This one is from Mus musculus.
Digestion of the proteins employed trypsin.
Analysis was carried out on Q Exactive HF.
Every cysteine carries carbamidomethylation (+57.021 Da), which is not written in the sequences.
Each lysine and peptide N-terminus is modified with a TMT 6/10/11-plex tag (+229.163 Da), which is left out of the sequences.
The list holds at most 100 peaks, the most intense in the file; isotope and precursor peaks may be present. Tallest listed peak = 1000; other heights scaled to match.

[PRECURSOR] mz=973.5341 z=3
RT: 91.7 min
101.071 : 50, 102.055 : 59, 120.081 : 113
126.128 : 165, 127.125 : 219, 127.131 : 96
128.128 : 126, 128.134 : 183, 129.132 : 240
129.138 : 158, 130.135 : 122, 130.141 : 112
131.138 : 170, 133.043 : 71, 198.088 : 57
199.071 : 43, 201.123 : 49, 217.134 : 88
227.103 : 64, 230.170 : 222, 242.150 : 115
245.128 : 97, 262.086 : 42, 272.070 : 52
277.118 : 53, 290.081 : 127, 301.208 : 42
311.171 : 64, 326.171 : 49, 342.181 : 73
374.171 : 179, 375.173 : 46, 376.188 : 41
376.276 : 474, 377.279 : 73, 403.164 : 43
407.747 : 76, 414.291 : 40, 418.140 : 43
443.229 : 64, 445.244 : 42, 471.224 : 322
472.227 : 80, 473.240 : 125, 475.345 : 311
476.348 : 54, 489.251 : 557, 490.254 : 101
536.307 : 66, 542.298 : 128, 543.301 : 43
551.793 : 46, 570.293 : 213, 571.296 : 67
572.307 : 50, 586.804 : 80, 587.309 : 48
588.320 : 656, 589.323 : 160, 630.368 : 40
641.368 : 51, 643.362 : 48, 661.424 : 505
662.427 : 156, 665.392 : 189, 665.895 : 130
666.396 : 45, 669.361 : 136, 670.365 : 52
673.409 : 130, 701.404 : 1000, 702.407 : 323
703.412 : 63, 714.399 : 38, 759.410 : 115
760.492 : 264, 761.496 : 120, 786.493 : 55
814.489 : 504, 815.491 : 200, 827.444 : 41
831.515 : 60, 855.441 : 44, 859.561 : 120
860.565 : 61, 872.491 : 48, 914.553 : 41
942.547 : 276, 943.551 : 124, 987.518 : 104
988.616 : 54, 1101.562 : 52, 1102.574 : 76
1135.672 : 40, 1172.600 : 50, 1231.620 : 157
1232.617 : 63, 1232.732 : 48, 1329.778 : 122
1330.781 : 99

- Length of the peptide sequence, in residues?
  22 residues long.

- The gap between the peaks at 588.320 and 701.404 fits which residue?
  Difference 113.084, in line with leucine or isoleucine (L/I) (residue mass 113.084).

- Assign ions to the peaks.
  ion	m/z
y1	376.276
y2	475.345
y3	661.424
y4	760.492
y5	859.561
y7	1135.672
y8	1232.732
y9	1329.778
y9^2	665.392
b3	489.251
b4	588.320
b5	701.404
b6	814.489
b7	942.547
b8	1102.574
b9	1231.620
a5	673.409
a6	786.493
a7	914.553
internal IS	201.123
internal PF-CO	217.134
internal LQ	242.150
internal PF	245.128
internal CE-CO	262.086
internal CE-H2O	272.070
internal FE	277.118
internal CE	290.081
internal PPF	342.181
internal PFE	374.171
internal FEV	376.188
internal CEI	403.164
internal QCE	418.140
internal TPPF	443.229
internal PPFE	471.224
internal PFEV	473.240
internal PPFEV	570.293
internal PFEVV	572.307
internal PPFEVV	669.361
Q immonium	101.071
E immonium	102.055
F immonium	120.081
C(cam) immonium	133.043
tag ion	230.170
tag reporter	126.128
tag reporter	127.125
tag reporter	127.131
tag reporter	128.128
tag reporter	128.134
tag reporter	129.132
tag reporter	129.138
tag reporter	130.135
tag reporter	130.141
tag reporter	131.138
internal PFE isotope	375.173
y1 isotope	377.279
internal PPFE isotope	472.227
y2 isotope	476.348
b3 isotope	490.254
internal PPFEV isotope	571.296
b4 isotope	589.323
y3 isotope	662.427
y9^2 isotope	665.895
y9^2 2nd isotope	666.396
internal PPFEVV isotope	670.365
b5 isotope	702.407
b5 2nd isotope	703.412
y4 isotope	761.496
b6 isotope	815.491
y5 isotope	860.565
b7 isotope	943.551
b9 isotope	1232.617
y9 isotope	1330.781

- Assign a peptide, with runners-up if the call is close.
  GSDVILQCEISGTPPFEVVWVK [99%]

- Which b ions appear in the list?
  b3, b4, b5, b6, b7, b8 and b9.

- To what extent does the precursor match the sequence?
  We calculate m/z 973.5294, so the error is +4.8 ppm.

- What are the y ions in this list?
  y1, y2, y3, y4, y5, y7, y8 and y9.